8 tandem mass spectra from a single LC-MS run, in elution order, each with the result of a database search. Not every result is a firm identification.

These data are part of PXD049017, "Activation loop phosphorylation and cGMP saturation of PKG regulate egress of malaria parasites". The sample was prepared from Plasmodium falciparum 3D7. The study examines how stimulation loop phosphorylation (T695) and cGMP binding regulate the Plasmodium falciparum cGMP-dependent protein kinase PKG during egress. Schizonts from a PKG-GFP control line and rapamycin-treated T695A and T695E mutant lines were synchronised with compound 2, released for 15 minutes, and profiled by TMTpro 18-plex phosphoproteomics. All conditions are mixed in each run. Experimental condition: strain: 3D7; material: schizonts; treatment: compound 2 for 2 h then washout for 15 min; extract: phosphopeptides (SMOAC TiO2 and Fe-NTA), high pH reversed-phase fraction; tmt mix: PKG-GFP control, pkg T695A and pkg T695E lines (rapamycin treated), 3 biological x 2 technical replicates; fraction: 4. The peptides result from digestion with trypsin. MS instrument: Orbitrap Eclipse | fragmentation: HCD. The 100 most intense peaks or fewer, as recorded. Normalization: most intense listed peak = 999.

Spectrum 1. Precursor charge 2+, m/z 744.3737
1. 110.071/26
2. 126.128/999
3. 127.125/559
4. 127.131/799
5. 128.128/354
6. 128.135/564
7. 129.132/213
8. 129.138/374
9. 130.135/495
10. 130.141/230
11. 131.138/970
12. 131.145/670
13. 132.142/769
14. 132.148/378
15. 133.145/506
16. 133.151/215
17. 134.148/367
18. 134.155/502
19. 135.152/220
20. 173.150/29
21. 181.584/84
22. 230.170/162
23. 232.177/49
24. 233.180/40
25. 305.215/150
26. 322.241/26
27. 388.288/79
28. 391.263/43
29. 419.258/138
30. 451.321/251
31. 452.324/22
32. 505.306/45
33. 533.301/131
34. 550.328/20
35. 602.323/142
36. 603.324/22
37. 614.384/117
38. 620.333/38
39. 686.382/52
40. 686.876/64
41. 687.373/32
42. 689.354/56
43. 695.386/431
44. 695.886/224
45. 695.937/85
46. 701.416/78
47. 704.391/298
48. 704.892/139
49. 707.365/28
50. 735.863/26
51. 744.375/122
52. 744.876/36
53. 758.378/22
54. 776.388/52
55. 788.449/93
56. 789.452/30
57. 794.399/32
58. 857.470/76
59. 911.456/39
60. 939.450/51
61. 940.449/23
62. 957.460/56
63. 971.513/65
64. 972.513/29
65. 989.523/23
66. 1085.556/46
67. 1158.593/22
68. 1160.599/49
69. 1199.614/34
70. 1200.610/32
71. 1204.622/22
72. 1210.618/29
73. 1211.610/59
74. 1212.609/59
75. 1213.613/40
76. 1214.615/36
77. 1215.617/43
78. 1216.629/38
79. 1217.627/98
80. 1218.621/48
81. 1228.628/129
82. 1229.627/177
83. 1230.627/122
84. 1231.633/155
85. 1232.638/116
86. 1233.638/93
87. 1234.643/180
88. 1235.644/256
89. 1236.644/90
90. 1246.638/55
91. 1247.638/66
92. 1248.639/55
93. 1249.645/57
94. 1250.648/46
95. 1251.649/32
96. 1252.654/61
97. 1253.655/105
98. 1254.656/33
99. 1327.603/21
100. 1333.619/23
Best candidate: [TMTpro]-NNS[Phospho]SSYK[TMTpro] [65%]; or [TMTpro]-NNSS[Phospho]SYK[TMTpro] [30%]
Fragment annotation (best match): 126.128 (reporter), 131.138 (reporter), 127.131 (reporter), 132.142 (reporter), 131.145 (reporter), 128.135 (reporter), 127.125 (reporter), 133.145 (reporter), 134.155 (reporter), 130.135 (reporter), 695.386 (parent-H3PO4++), 132.148 (reporter), 129.138 (reporter), 134.148 (reporter), 128.128 (reporter), 451.321 (y1), 130.141 (reporter), 695.886 (parent-H3PO4++ iso1), 135.152 (reporter), 133.151 (reporter), 129.132 (reporter), 305.215 (whole tag), 602.323 (b3-H3PO4), 419.258 (b1), 533.301 (b2), 744.375 (parent++), 614.384 (y2), 788.449 (y4), 701.416 (y3), 857.470 (y5-H3PO4), 971.513 (y6-H3PO4), 689.354 (b4-H3PO4), 776.388 (b5-H3PO4), 939.450 (b6-H3PO4), 505.306 (a2), 391.263 (a1), 744.876 (parent++ iso1), 789.452 (y4 iso1), 972.513 (y6-H3PO4 iso1), 735.863 (parent-NH3++), 940.449 (b6-H3PO4 iso1), 452.324 (y1 iso1), 603.324 (b3-H3PO4 iso1)

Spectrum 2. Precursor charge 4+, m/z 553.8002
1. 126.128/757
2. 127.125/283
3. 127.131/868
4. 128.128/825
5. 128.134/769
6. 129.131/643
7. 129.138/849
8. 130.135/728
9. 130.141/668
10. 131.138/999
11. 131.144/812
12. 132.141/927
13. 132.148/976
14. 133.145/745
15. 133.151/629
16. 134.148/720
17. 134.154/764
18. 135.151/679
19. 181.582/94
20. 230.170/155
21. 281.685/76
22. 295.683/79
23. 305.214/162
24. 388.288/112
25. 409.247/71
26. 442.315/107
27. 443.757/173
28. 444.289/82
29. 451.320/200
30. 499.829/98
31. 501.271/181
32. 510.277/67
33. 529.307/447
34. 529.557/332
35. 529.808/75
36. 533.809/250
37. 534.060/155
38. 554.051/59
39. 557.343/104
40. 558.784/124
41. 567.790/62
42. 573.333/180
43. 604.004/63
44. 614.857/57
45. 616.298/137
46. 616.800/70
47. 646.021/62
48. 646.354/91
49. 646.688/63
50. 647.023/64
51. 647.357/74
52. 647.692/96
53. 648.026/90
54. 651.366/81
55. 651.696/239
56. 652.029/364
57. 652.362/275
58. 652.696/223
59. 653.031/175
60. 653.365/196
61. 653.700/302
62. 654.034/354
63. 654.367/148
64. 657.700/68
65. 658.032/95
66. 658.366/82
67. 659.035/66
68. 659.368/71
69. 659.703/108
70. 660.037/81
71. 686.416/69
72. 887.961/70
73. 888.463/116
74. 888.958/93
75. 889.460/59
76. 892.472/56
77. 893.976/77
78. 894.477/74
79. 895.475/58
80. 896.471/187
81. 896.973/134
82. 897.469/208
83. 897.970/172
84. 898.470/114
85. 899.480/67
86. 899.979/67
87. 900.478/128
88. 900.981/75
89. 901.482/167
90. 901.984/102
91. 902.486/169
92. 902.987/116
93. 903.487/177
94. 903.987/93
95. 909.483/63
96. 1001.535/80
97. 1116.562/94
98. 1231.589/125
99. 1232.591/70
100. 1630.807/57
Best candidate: [TMTpro]-RELNS[Phospho]DDDK[TMTpro]K[TMTpro] [99%]
Calculated mass: 2211.1718 Da; Precursor mass error: -0.1 ppm; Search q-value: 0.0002; Protein's organism: Plasmodium falciparum
Fragment annotation: 131.138 (reporter), 132.148 (reporter), 132.141 (reporter), 127.131 (reporter), 129.138 (reporter), 128.128 (reporter), 131.144 (reporter), 128.134 (reporter), 134.154 (reporter), 126.128 (reporter), 133.145 (reporter), 130.135 (reporter), 134.148 (reporter), 135.151 (reporter), 130.141 (reporter), 129.131 (reporter), 133.151 (reporter), 529.307 (parent-H3PO4++++), 529.557 (parent-H3PO4++++ iso1), 127.125 (reporter), 451.320 (y1), 501.271 (b6-H3PO4++), 573.333 (b2-NH3), 443.757 (b5-H3PO4++), 305.214 (whole tag), 616.298 (b8-H3PO4++), 1231.589 (b8-H3PO4), 558.784 (b7-H3PO4++), 442.315 (y2++), 557.343 (y4++), 499.829 (y3++), 1116.562 (b7-H3PO4), 1001.535 (b6-H3PO4), 295.683 (b2++), 529.808 (parent-H3PO4++++ iso2), 409.247 (b4++), 616.800 (b8-H3PO4++ iso1), 1232.591 (b8-H3PO4 iso1), 686.416 (b3-NH3), 614.857 (y5++)

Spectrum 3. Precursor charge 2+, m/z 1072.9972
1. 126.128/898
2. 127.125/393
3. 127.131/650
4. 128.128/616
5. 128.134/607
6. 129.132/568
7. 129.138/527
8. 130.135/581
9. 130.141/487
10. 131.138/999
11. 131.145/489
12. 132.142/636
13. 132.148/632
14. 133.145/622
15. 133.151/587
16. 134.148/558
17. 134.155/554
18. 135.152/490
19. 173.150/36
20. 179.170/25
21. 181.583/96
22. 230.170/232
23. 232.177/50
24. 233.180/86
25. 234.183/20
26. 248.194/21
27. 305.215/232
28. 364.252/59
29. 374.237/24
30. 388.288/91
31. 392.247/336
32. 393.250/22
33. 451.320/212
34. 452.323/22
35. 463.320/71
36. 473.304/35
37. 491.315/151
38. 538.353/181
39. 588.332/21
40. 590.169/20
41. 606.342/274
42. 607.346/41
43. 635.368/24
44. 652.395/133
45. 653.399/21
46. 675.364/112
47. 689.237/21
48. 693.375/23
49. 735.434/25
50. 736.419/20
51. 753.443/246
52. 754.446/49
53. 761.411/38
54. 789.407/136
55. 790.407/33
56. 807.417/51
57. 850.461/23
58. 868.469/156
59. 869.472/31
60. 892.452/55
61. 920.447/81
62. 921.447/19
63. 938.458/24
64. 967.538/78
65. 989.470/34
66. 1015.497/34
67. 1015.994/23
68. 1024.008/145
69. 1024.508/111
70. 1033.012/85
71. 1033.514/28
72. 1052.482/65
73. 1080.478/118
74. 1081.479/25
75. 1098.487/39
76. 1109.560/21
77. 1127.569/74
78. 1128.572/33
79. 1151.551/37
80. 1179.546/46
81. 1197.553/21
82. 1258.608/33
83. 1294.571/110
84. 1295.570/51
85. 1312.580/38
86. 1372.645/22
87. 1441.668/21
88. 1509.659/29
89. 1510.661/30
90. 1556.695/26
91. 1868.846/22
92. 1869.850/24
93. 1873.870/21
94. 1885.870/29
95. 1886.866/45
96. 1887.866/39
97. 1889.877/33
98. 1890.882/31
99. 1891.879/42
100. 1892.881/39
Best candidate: [TMTpro]-SVDS[Phospho]NMC[Carbamidomethyl]VDTNSK[TMTpro] [99%]
Calculated mass: 2143.9776 Da; Precursor mass error: +1.0 ppm; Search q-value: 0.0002; Protein's organism: Plasmodium falciparum
Fragment annotation: 131.138 (reporter), 126.128 (reporter), 127.131 (reporter), 132.142 (reporter), 132.148 (reporter), 133.145 (reporter), 128.128 (reporter), 128.134 (reporter), 133.151 (reporter), 130.135 (reporter), 129.132 (reporter), 134.148 (reporter), 134.155 (reporter), 129.138 (reporter), 135.152 (reporter), 131.145 (reporter), 130.141 (reporter), 127.125 (reporter), 392.247 (b1), 606.342 (b3), 753.443 (y4), 305.215 (whole tag), 451.320 (y1), 538.353 (y2), 868.469 (y5), 491.315 (b2), 1024.008 (parent-H3PO4++), 789.407 (b5-H3PO4), 652.395 (y3), 1080.478 (b7-H3PO4), 675.364 (b4-H3PO4), 1024.508 (parent-H3PO4++ iso1), 1294.571 (b9-H3PO4), 920.447 (b6-H3PO4), 967.538 (y6), 1127.569 (y7), 463.320 (a2), 364.252 (a1), 1295.570 (b9-H3PO4 iso1), 754.446 (y4 iso1), 1179.546 (b8-H3PO4), 607.346 (b3 iso1), 473.304 (b2-H2O), 1258.608 (y8), 1128.572 (y7 iso1), 790.407 (b5-H3PO4 iso1), 869.472 (y5 iso1), 1510.661 (b11-H3PO4 iso1), 1509.659 (b11-H3PO4), 1556.695 (y11-H3PO4), 1081.479 (b7-H3PO4 iso1), 735.434 (y4-H2O), 635.368 (y3-NH3), 850.461 (y5-H2O), 393.250 (b1 iso1), 452.323 (y1 iso1), 1372.645 (y9), 653.399 (y3 iso1), 588.332 (b3-H2O), 1441.668 (y10-H3PO4), 1109.560 (y7-H2O), 736.419 (y4-NH3), 921.447 (b6-H3PO4 iso1)

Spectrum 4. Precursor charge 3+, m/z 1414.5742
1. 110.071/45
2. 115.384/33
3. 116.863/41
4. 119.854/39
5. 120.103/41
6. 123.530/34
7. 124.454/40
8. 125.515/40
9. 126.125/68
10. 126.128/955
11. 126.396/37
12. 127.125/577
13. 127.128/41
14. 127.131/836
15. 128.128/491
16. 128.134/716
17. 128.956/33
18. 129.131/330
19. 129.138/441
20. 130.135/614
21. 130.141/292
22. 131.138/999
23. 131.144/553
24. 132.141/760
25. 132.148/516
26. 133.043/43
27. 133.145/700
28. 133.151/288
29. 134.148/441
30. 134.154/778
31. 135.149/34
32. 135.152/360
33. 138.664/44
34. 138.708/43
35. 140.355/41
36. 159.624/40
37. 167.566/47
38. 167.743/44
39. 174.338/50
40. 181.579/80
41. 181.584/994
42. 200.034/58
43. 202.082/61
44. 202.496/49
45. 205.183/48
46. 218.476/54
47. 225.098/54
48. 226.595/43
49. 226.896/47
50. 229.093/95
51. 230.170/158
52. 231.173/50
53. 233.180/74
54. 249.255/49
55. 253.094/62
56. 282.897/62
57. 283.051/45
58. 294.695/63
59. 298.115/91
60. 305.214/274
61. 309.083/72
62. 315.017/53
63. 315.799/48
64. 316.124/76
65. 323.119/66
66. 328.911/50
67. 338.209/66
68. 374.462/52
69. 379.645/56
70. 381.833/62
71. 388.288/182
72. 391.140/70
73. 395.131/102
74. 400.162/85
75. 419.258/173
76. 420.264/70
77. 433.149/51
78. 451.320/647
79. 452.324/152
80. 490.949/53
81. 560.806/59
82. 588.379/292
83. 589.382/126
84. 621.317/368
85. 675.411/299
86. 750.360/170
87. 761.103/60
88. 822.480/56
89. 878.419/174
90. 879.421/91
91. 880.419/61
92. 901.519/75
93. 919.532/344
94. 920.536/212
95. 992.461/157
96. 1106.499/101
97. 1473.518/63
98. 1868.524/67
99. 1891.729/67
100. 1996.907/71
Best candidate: [TMTpro]-NSDEQNNS[Phospho]NNNNNNSSSSNFC[Carbamidomethyl]SNNNS[Phospho]PFSHK[TMTpro] [15%]; or [TMTpro]-NSDEQNNSNNNNNNSSSSNFC[Carbamidomethyl]S[Phospho]NNNS[Phospho]PFSHK[TMTpro] [10%]; or [TMTpro]-NSDEQNNSNNNNNNSSSS[Phospho]NFC[Carbamidomethyl]SNNNS[Phospho]PFSHK[TMTpro] [5%]; or [TMTpro]-NSDEQNNSNNNNNNS[Phospho]SSSNFC[Carbamidomethyl]SNNNS[Phospho]PFSHK[TMTpro] [5%]
Fragment annotation (best match): 131.138 (reporter), 126.128 (reporter), 127.131 (reporter), 134.154 (reporter), 132.141 (reporter), 128.134 (reporter), 133.145 (reporter), 451.320 (y1), 130.135 (reporter), 127.125 (reporter), 131.144 (reporter), 132.148 (reporter), 128.128 (reporter), 129.138 (reporter), 134.148 (reporter), 621.317 (b3), 135.152 (reporter), 919.532 (y5), 129.131 (reporter), 675.411 (y3), 588.379 (y2), 130.141 (reporter), 133.151 (reporter), 305.214 (whole tag), 920.536 (y5 iso1), 878.419 (b5), 419.258 (b1), 750.360 (b4), 992.461 (b6), 452.324 (y1 iso1), 589.382 (y2 iso1), 1106.499 (b7), 229.093 (int. NN), 298.115 (int. NNS-H2O), 879.421 (b5 iso1), 316.124 (int. NNS), 901.519 (y5-H2O), 420.264 (b1 iso1), 126.125 (reporter), 338.209 (y3++), 294.695 (y2++), 202.082 (int. NS), 880.419 (b5 iso2), 822.480 (y4), 225.098 (int. SH), 110.071 (Imm-H), 133.043 (Imm-C(cam)), 127.128 (reporter), 135.149 (reporter)

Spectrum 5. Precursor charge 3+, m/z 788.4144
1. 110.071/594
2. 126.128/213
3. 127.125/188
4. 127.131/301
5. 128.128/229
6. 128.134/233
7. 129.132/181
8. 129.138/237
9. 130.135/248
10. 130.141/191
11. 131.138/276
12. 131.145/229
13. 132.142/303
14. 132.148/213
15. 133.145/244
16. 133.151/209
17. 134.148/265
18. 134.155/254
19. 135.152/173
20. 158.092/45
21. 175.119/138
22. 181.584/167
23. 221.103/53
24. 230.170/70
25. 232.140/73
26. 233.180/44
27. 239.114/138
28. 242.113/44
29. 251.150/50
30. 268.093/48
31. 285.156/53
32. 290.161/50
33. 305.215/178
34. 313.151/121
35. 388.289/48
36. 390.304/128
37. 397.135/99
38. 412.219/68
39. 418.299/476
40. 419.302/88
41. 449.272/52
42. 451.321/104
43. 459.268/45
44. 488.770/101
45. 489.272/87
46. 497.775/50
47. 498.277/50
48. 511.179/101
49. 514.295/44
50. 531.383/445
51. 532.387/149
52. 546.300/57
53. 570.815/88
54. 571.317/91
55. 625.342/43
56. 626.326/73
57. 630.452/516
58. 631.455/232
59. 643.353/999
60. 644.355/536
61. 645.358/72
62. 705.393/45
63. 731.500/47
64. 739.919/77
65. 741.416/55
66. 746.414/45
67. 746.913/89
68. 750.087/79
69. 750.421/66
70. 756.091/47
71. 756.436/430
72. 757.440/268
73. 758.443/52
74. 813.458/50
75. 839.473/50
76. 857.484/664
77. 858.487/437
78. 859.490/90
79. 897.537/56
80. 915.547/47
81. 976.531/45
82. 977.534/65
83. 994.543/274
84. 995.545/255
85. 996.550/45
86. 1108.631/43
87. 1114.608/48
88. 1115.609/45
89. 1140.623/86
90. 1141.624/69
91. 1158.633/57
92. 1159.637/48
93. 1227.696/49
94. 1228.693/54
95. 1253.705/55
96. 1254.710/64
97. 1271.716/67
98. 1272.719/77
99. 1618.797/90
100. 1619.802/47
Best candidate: [TMTpro]-IIVTS[Phospho]DENLHTLPSGAVGR [98%]
Calculated mass: 2362.2218 Da; Precursor mass error: -0.2 ppm; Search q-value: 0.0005; Protein's organism: Plasmodium falciparum
Fragment annotation: 643.353 (y7), 857.484 (y9), 110.071 (Imm-H), 644.355 (y7 iso1), 630.452 (b3), 418.299 (b1), 531.383 (b2), 858.487 (y9 iso1), 756.436 (y8), 132.142 (reporter), 127.131 (reporter), 131.138 (reporter), 994.543 (y10), 757.440 (y8 iso1), 134.148 (reporter), 995.545 (y10 iso1), 134.155 (reporter), 130.135 (reporter), 133.145 (reporter), 129.138 (reporter), 128.134 (reporter), 631.455 (b3 iso1), 128.128 (reporter), 131.145 (reporter), 132.148 (reporter), 126.128 (reporter), 133.151 (reporter), 130.141 (reporter), 127.125 (reporter), 129.132 (reporter), 305.215 (whole tag), 135.152 (reporter), 532.387 (b2 iso1), 239.114 (int. HT), 175.119 (y1), 390.304 (a1), 313.151 (int. PSGA), 488.770 (y10-H2O++), 859.490 (y9 iso2), 419.302 (b1 iso1), 489.272 (y10-H2O++ iso1), 1272.719 (b9-H3PO4 iso1), 626.326 (y7-NH3), 232.140 (y2), 645.358 (y7 iso2), 412.219 (int. PSGAV), 1271.716 (b9-H3PO4), 546.300 (y6), 1158.633 (b8-H3PO4), 221.103 (int. HT-H2O), 285.156 (int. GAVG), 758.443 (y8 iso2), 498.277 (y10++ iso1), 251.150 (int. LH), 497.775 (y10++), 839.473 (y9-H2O), 1159.637 (b8-H3PO4 iso1), 915.547 (b6-H3PO4), 731.500 (b4), 158.092 (y1-NH3), 459.268 (y5), 996.550 (y10 iso2), 976.531 (y10-H2O), 242.113 (int. PSG), 625.342 (y7-H2O)

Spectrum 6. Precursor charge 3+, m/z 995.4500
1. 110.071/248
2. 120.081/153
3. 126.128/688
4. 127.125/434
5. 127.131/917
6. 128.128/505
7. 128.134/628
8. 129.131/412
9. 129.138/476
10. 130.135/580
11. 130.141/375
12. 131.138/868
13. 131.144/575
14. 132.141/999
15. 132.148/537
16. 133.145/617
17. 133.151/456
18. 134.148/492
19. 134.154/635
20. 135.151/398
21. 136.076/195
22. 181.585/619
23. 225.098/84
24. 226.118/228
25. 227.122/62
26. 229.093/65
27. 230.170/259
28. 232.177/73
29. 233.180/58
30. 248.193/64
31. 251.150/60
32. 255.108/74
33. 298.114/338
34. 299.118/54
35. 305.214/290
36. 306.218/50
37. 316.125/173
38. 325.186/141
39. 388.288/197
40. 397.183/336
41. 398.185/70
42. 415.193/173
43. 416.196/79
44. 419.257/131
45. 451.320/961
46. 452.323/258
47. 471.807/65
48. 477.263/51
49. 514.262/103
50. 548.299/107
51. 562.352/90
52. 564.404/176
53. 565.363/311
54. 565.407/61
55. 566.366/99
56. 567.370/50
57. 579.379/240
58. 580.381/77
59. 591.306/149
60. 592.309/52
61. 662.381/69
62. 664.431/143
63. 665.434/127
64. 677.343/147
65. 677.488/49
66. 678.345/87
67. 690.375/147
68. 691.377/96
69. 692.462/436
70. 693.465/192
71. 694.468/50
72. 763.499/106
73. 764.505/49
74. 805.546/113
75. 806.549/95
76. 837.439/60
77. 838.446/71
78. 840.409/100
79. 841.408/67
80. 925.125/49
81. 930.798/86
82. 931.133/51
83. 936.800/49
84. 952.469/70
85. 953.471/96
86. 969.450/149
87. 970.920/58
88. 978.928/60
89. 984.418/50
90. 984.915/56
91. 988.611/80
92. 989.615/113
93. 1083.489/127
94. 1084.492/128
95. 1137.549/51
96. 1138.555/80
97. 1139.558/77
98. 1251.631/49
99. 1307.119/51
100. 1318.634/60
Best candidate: [TMTpro]-NEEYENYS[Phospho]NNS[Phospho]FSHILQK[TMTpro] [25%]; or [TMTpro]-NEEYENYSNNS[Phospho]FS[Phospho]HILQK[TMTpro] [20%]; or [TMTpro]-NEEYENYS[Phospho]NNSFS[Phospho]HILQK[TMTpro] [15%]; or [TMTpro]-NEEYENY[Phospho]SNNS[Phospho]FSHILQK[TMTpro] [10%]
Fragment annotation (best match): 132.141 (reporter), 451.320 (y1), 127.131 (reporter), 131.138 (reporter), 126.128 (reporter), 134.154 (reporter), 128.134 (reporter), 133.145 (reporter), 130.135 (reporter), 131.144 (reporter), 132.148 (reporter), 128.128 (reporter), 134.148 (reporter), 129.138 (reporter), 133.151 (reporter), 692.462 (y3), 127.125 (reporter), 129.131 (reporter), 135.151 (reporter), 130.141 (reporter), 305.214 (whole tag), 452.323 (y1 iso1), 110.071 (Imm-H), 579.379 (y2), 136.076 (Imm-Y), 693.465 (y3 iso1), 120.081 (Imm-F), 969.450 (b5), 677.343 (b3), 419.257 (b1), 1084.492 (b6 iso1), 1083.489 (b6), 805.546 (y4), 548.299 (b2), 840.409 (b4), 806.549 (y4 iso1), 562.352 (y2-NH3), 678.345 (b3 iso1), 580.381 (y2 iso1), 841.408 (b4 iso1), 471.807 (y5++), 306.218 (whole tag iso1), 694.468 (y3 iso2)

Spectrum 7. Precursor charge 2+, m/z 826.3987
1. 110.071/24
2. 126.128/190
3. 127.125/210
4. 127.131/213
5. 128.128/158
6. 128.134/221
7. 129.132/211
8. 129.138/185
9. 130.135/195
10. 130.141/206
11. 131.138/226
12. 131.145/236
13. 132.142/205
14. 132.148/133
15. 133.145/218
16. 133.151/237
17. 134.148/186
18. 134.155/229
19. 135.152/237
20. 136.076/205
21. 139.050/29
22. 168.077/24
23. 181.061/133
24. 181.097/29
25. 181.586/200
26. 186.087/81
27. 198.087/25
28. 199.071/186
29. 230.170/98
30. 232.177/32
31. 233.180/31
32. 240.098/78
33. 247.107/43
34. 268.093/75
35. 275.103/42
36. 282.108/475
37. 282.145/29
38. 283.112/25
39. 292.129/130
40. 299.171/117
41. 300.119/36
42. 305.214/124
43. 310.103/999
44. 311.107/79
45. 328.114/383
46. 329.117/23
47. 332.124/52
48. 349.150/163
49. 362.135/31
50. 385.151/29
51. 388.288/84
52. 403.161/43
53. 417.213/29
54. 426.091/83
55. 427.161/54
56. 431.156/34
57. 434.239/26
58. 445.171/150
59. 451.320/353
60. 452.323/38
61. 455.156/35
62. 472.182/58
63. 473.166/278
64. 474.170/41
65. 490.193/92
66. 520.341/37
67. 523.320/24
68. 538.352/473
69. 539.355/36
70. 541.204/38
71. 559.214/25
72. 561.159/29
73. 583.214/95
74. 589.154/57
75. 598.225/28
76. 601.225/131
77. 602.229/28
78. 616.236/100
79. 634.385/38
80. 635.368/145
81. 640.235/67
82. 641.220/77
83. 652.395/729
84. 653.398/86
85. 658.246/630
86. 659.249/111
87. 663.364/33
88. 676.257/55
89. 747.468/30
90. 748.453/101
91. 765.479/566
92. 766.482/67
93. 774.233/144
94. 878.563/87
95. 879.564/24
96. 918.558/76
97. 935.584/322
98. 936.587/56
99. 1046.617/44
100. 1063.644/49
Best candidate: [Acetyl]-SS[Phospho]EYQGLLNSK[TMTpro] [80%]; or [Acetyl]-S[Phospho]SEYQGLLNSK[TMTpro] [20%]
Protein's organism: Plasmodium falciparum
Fragment annotation (best match): 652.395 (y3), 765.479 (y4), 538.352 (y2), 328.114 (b3-H3PO4), 451.320 (y1), 935.584 (y6), 133.151 (reporter), 135.152 (reporter), 131.145 (reporter), 134.155 (reporter), 131.138 (reporter), 128.134 (reporter), 133.145 (reporter), 127.131 (reporter), 129.132 (reporter), 127.125 (reporter), 130.141 (reporter), 132.142 (reporter), 136.076 (Imm-Y), 130.135 (reporter), 126.128 (reporter), 199.071 (b2-H3PO4), 134.148 (reporter), 129.138 (reporter), 349.150 (int. YQG), 128.128 (reporter), 635.368 (y3-NH3), 774.233 (b6), 132.148 (reporter), 292.129 (int. YQ), 305.214 (whole tag), 299.171 (int. QGL), 748.453 (y4-NH3), 878.563 (y5), 653.398 (y3 iso1), 426.091 (b3), 186.087 (int. QG), 918.558 (y6-NH3), 766.482 (y4 iso1), 589.154 (b4), 936.587 (y6 iso1), 676.257 (b6-H3PO4), 1063.644 (y7), 1046.617 (y7-NH3), 452.323 (y1 iso1), 634.385 (y3-H2O), 520.341 (y2-H2O), 539.355 (y2 iso1), 747.468 (y4-H2O), 561.159 (a4), 523.320 (y7-H2O++), 879.564 (y5 iso1), 329.117 (b3-H3PO4 iso1)

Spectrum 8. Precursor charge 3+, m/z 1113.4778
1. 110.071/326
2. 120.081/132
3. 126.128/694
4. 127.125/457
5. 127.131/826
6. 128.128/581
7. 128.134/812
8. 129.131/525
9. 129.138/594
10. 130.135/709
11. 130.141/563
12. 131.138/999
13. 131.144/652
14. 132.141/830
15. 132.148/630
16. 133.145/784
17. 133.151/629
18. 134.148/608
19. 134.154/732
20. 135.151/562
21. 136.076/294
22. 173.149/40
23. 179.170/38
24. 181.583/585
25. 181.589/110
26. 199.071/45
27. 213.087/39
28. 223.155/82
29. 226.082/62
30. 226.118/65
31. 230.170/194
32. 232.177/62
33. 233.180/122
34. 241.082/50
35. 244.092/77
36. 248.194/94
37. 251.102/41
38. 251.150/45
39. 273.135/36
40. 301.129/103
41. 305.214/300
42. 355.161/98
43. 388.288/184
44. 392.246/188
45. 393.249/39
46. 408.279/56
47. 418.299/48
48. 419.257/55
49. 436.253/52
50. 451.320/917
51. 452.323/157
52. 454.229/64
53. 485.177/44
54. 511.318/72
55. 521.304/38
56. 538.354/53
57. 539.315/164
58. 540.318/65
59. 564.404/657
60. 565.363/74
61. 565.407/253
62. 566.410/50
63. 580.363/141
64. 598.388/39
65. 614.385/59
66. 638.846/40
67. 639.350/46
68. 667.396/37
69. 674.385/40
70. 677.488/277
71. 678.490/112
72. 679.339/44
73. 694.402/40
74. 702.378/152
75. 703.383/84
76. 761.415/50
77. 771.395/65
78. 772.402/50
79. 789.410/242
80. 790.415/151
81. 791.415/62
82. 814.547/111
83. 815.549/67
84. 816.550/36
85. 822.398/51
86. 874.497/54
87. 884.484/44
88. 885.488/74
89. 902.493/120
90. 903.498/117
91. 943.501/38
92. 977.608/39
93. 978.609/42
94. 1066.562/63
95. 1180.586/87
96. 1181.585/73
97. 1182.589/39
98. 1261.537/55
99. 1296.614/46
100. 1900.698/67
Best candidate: [TMTpro]-SFYSIYDDT[Phospho]DEDEDS[Phospho]DYHILK[TMTpro] [98%]
Calculated mass: 3337.4126 Da; Precursor mass error: -0.3 ppm; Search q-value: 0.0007; Protein's organism: Plasmodium falciparum
Fragment annotation: 131.138 (reporter), 451.320 (y1), 132.141 (reporter), 127.131 (reporter), 128.134 (reporter), 133.145 (reporter), 134.154 (reporter), 130.135 (reporter), 126.128 (reporter), 564.404 (y2), 131.144 (reporter), 132.148 (reporter), 133.151 (reporter), 134.148 (reporter), 129.138 (reporter), 128.128 (reporter), 130.141 (reporter), 135.151 (reporter), 129.131 (reporter), 127.125 (reporter), 110.071 (Imm-H), 305.214 (whole tag), 136.076 (Imm-Y), 677.488 (y3), 565.407 (y2 iso1), 789.410 (b4), 392.246 (b1), 539.315 (b2), 452.323 (y1 iso1), 702.378 (b3), 790.415 (b4 iso1), 120.081 (Imm-F), 902.493 (b5), 903.498 (b5 iso1), 678.490 (y3 iso1), 814.547 (y4), 301.129 (int. YH), 1180.586 (b7), 703.383 (b3 iso1), 223.155 (int. HI-CO), 1181.585 (b7 iso1), 511.318 (a2), 815.549 (y4 iso1), 540.318 (b2 iso1), 771.395 (b4-H2O), 791.415 (b4 iso2), 874.497 (a5), 772.402 (b4-H2O iso1), 566.410 (y2 iso2), 761.415 (a4), 639.350 (y8-H3PO4++ iso1), 251.150 (int. HI), 884.484 (b5-H2O), 978.609 (y5 iso1), 251.102 (int. YS), 638.846 (y8-H3PO4++), 674.385 (a3), 977.608 (y5), 1182.589 (b7 iso2), 393.249 (b1 iso1), 521.304 (b2-H2O), 273.135 (int. YH-CO), 816.550 (y4 iso2)